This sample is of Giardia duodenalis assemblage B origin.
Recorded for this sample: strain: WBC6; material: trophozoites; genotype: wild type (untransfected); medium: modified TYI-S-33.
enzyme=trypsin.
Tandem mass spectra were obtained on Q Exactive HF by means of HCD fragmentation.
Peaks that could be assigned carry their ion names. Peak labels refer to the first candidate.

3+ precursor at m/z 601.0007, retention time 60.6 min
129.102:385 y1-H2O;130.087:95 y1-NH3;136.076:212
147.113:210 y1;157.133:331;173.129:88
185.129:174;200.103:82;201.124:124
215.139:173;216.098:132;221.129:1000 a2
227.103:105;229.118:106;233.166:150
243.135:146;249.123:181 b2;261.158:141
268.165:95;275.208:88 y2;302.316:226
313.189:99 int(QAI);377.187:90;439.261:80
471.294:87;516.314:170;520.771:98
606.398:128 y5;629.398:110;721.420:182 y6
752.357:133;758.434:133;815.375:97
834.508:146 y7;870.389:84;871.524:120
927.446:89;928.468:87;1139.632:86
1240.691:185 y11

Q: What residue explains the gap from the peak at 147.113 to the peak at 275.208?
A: The observed gap, 128.095, agrees with the residue mass of lysine (K), 128.095.

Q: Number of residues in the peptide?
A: 16 amino acid residues.

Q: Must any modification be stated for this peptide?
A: Modifications to report: none.

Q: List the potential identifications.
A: TFQAITGTFLDAFLKK
ID confidence: confident, 99%

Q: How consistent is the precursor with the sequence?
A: Referenced to the computed m/z of 601.0013, the error is -1.1 ppm.

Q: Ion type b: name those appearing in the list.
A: b2.

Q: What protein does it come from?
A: Annexin family protein/ alpha-14 giardin (QR46_1529, A0A132NWP7), residues 64 to 79.

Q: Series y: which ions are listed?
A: y1, y2, y5, y6, y7 and y11.